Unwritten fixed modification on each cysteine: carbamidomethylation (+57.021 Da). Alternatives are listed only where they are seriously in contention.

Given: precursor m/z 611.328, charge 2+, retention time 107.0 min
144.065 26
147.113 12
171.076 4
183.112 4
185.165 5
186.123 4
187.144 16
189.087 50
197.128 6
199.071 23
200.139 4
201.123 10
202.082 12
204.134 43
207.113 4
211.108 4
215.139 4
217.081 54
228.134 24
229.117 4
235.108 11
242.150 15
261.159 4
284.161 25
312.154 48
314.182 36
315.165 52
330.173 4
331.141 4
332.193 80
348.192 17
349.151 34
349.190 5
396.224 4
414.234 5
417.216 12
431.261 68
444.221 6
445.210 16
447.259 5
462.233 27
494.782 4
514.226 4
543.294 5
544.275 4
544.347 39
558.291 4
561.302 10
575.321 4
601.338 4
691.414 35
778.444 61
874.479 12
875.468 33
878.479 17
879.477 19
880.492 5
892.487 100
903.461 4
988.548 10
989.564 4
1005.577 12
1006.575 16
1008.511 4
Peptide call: DTINSFLVQGK (secure, 99%)
Mods: none
Formula: C54H88N14O18
Monoisotopic mass: 1220.6401 Da
Bond coverage: 9 of 10
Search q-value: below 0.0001
Neutral mass: 1220.641 Da
Residues the ladder does not order: D1-T2
Assignments:
147.11  y1
186.12  y2-H2O
187.14  int(TI-CO)
189.09  a2
197.13  int(TI-H2O)
199.07  b2-H2O
200.14  int(IN-CO)
202.08  int(NS)
204.13  y2
207.11  int(SF-CO)
215.14  int(TI)
217.08  b2
228.13  int(IN)
235.11  int(SF)
261.16  int(FL)
312.15  b3-H2O
314.18  y3-H2O
315.17  y3-NH3
331.14  int(NSF-H2O)
332.19  y3
348.19  int(SFL)
349.15  int(NSF)
414.23  y4-NH3
431.26  y4
447.26  int(SFLV)
462.23  int(INSF)
494.78  y9-NH3(2+)
544.35  y5
691.41  y6
778.44  y7
874.48  y8-H2O
875.47  y8-NH3
892.49  y8
988.55  y9-NH3
1005.58  y9

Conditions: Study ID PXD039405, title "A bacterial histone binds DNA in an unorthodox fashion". Recorded for this sample: organism: Bdellovibrio bacteriovorus; material: cells; extract: whole cell extract; method: Q Exactive, HCD, 120 min gradient. enzyme=trypsin. Fragmentation technique: HCD.